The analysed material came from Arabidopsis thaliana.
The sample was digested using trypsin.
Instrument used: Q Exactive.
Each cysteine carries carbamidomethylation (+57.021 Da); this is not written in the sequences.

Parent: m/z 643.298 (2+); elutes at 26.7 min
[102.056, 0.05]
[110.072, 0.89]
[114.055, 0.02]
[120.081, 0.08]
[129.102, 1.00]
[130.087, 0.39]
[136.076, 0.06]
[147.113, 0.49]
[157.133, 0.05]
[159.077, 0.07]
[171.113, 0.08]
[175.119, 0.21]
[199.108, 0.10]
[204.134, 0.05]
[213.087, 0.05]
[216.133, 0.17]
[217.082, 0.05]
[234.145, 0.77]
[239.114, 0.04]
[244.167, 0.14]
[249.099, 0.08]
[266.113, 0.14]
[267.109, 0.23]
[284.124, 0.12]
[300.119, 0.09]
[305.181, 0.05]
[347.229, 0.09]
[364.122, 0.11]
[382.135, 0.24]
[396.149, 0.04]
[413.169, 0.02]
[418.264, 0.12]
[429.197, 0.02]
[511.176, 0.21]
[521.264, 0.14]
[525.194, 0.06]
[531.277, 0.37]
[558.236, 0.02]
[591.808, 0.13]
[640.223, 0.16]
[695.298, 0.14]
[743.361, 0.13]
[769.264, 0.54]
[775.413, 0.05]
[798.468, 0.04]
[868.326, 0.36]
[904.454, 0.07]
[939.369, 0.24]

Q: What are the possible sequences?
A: DEHEEEVAISK
Certainty: very high, 99%
Competing matches: none close

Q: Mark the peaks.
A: 147.113 [y1] | 234.145 [y2] | 347.229 [y3] | 418.264 [y4] | 775.413 [y7] | 904.454 [y8] | 521.264 [y9^2] | 382.135 [b3] | 511.176 [b4] | 640.223 [b5] | 769.264 [b6] | 868.326 [b7] | 939.369 [b8] | 129.102 [y1-H2O] | 130.087 [y1-NH3] | 216.133 [y2-H2O] | 364.122 [b3-H2O] | 217.082 [a2] | 171.113 [int(VA)] | 239.114 [int(EH-CO)] | 249.099 [int(EH-H2O)] | 267.109 [int(EH)] | 396.149 [int(EHE)] | 429.197 [int(EEVA)] | 525.194 [int(EHEE)] | 102.056 [imm E] | 110.072 [imm H]